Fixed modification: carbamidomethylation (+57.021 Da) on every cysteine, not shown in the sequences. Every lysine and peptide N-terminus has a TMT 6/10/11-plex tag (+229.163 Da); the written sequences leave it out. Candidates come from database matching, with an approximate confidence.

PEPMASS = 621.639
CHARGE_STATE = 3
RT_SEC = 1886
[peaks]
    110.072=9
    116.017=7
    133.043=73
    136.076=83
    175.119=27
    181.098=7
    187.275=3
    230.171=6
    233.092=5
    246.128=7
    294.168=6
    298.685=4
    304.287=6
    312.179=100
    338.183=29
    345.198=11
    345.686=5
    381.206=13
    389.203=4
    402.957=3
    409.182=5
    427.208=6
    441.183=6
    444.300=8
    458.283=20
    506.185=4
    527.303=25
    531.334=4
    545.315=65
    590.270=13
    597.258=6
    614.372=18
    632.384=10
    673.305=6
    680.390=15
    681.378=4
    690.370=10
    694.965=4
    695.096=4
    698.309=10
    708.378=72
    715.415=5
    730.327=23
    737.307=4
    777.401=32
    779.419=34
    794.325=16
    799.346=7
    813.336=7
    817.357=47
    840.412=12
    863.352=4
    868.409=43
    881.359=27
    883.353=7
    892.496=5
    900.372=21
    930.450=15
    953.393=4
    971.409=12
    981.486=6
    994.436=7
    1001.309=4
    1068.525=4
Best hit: TLSTM(+15.99)IASDTSGDYR
Match probability: 99%
Molecular formula: C74[13C]4H128N19[15N]O30S
Bonds covered: 11 of 14
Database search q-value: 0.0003
Protein: Annexin (Anxa7, F7F6D1)
Residues: 474-488
Neutral mass: 1861.895 Da
Order taken from the database: T1-L2, S11-D13
Ion assignments: 136.076 [immonium Y] | 175.119 [y1+] | 230.171 [intact tag] | 338.183 [y2+] | 444.300 [b2+] | 531.334 [b3+] | 597.258 [y5+] | 614.372 [b4-H2O+] | 632.384 [b4+] | 698.309 [y6+] | 715.415 [b5-CH4SO+] | 779.419 [b5+] | 813.336 [y7+] | 883.353 [y8-NH3+] | 892.496 [b6+] | 900.372 [y8+] | 953.393 [y9-H2O+] | 971.409 [y9+]
Likely interfering peptide: DLSYCLSGM(+15.99)YDHR (3+), giving 312.179 [y2+] | 427.208 [y3+] | 458.283 [b2+] | 545.315 [b3+] | 590.270 [y4+] | 708.378 [b4+] | 737.307 [y5+] | 794.325 [y6+] | 868.409 [b5+] | 881.359 [y7+] | 981.486 [b6+] | 994.436 [y8+] | 1068.525 [b7+]

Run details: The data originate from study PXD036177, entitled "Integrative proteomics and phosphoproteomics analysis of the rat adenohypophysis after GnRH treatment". Material from Rattus norvegicus was analysed. Experimental condition: material: adenohypophysis; multiplexed conditions: negative control and GnRH (gonadorelin) treated. For digestion, trypsin was used. Run on Q Exactive HF, fragmented with HCD.